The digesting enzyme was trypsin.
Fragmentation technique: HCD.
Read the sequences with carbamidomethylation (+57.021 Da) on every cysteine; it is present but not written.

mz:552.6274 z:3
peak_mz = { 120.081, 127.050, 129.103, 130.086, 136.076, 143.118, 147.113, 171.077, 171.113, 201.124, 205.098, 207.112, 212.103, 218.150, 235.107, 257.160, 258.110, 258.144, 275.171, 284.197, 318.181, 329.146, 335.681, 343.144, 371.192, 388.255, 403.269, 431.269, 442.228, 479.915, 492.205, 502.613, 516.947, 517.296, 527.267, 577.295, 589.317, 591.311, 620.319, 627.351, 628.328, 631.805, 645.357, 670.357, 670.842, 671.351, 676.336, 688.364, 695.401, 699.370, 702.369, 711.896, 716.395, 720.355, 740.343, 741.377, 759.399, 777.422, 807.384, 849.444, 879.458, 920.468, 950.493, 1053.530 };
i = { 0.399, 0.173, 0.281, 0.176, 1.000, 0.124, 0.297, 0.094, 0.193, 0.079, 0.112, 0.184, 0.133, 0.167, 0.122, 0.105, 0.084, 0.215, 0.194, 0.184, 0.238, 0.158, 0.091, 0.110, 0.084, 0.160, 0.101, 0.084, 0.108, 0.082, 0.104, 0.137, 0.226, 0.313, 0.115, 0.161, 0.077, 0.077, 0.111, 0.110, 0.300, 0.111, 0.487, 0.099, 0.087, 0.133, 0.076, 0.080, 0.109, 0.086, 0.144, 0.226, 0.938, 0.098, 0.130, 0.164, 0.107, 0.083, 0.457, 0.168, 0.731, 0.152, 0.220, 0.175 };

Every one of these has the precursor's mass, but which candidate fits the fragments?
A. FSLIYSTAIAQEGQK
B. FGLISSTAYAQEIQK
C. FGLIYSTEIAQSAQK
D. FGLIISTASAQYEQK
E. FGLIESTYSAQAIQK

Select B (FGLISSTAYAQEIQK). Looking at matched b and y ions, we get 3 for A, 12 for B, 5 for C, 5 for D and 6 for E.

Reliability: firm
Identified fragments: Imm-F at 120.081, y_1-H2O at 129.103, y_1-NH3 at 130.086, Imm-Y at 136.076, internal GL-CO at 143.118, y_1 at 147.113, internal GL at 171.113, internal IS at 201.124, b_2 at 205.098, internal AY-CO at 207.112, internal AY at 235.107, y_2-H2O at 257.160, internal QE at 258.110, y_2-NH3 at 258.144, y_2 at 275.171, internal GLI at 284.197, b_3 at 318.181, internal AQE at 329.146, internal QEI at 371.192, y_3 at 388.255, a_4 at 403.269, b_4 at 431.269, internal AQEI at 442.228, y_4 at 517.296, y_5-H2O at 627.351, y_5-NH3 at 628.328, y_5 at 645.357, b_7-H2O at 688.364, y_6-NH3 at 699.370, y_6 at 716.395, b_8-H2O at 759.399, b_8 at 777.422, y_7 at 879.458, y_8 at 950.493